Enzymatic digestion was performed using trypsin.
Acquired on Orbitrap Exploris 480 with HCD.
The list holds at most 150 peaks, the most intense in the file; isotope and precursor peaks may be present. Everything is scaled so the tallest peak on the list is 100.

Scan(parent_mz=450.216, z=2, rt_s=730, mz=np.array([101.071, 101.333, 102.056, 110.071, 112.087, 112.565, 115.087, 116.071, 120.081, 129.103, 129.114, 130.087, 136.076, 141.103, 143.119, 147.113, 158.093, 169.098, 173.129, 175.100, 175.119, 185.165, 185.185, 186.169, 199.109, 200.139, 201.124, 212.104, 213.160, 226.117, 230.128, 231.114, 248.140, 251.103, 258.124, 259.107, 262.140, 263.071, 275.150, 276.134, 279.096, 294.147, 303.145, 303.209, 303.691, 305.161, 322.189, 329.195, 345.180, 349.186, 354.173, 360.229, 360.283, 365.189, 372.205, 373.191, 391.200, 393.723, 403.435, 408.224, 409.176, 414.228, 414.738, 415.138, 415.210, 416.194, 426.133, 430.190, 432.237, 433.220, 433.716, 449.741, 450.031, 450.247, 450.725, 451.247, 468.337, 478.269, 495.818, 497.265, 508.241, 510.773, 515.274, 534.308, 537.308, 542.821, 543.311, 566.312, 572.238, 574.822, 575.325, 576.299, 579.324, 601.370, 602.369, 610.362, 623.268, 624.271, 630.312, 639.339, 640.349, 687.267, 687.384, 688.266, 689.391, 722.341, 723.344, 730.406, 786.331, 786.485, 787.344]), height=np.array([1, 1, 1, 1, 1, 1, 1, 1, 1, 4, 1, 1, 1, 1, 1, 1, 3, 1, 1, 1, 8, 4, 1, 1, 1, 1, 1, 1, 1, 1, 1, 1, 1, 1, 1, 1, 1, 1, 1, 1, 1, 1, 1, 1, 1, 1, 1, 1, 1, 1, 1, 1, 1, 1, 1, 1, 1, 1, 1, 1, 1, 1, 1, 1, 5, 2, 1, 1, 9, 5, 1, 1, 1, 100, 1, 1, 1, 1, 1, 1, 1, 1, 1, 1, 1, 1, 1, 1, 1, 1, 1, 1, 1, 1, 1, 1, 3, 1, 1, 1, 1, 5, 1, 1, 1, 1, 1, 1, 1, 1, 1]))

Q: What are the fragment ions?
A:
* 147.113 = y1 +K
* 262.140 = y2 +D
* 409.176 = y3 +M[Oxidation]
* 572.238 = y4 +Y
* 687.267 = y5 +D
* 786.331 = y6 +V
* 213.160 = b2 +LV
* 129.103 = y1-H2O
* 130.087 = y1-NH3
* 345.180 = y3-CH4SO
* 508.241 = y4-CH4SO
* 623.268 = y5-CH4SO
* 722.341 = y6-CH4SO
* 185.165 = a2
* 136.076 = imm Y
* 186.169 = a2 isotope
* 624.271 = y5-CH4SO isotope
* 688.266 = y5 isotope
* 723.344 = y6-CH4SO isotope

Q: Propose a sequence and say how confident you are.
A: LVDYM[Oxidation]DK - firm, 99%